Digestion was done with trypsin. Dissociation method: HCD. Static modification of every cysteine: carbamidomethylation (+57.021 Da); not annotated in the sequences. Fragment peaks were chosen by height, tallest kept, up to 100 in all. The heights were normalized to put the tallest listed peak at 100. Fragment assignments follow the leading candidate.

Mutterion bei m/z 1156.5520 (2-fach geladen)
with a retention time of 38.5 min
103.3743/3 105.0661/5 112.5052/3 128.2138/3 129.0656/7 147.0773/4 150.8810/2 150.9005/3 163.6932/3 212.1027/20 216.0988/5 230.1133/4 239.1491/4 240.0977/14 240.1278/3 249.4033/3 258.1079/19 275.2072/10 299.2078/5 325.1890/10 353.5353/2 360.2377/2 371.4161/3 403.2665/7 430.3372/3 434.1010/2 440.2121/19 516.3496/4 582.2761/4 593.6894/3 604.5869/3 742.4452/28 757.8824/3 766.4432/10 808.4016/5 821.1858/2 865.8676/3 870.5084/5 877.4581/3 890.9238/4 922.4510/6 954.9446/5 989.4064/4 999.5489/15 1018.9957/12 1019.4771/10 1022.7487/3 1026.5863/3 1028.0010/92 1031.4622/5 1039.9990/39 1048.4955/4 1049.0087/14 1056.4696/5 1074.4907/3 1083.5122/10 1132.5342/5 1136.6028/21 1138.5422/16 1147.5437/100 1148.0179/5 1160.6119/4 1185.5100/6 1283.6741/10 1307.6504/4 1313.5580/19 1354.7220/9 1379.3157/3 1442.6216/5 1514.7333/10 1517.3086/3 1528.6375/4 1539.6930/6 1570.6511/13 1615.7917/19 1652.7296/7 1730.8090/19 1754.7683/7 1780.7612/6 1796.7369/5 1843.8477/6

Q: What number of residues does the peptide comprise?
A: A total of 19 residues.

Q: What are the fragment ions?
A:
- y2, 275.2072
- y3, 403.2665
- y4, 516.3496
- y6, 742.4452
- y7, 870.5084
- y8, 999.5489
- y9, 1136.6028
- y10, 1283.6741
- y11, 1354.7220
- y12, 1514.7333
- y12++, 757.8824
- y13, 1615.7917
- y13++, 808.4016
- y14, 1730.8090
- y15++, 922.4510
- y17++, 1028.0010
- b2, 258.1079
- b11, 1313.5580
- b12, 1442.6216
- b13, 1570.6511
- b15, 1796.7369
- b18++, 1083.5122
- y17-H2O++, 1018.9957
- y17-NH3++, 1019.4771
- b2-H2O, 240.0977
- b18-H2O++, 1074.4907
- a2, 230.1133
- p-H2O++, 1147.5437
- int(PN), 212.1027
- int(PNL), 325.1890
- int(PNLD), 440.2121

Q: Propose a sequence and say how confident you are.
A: (ac)-SQPNLDTCAFHEQPELQKK, probability 99%

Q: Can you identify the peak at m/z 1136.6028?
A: The peak at m/z 1136.6028 is assigned to y9, which represents the last 9 residues (HEQPELQKK), charge 1+.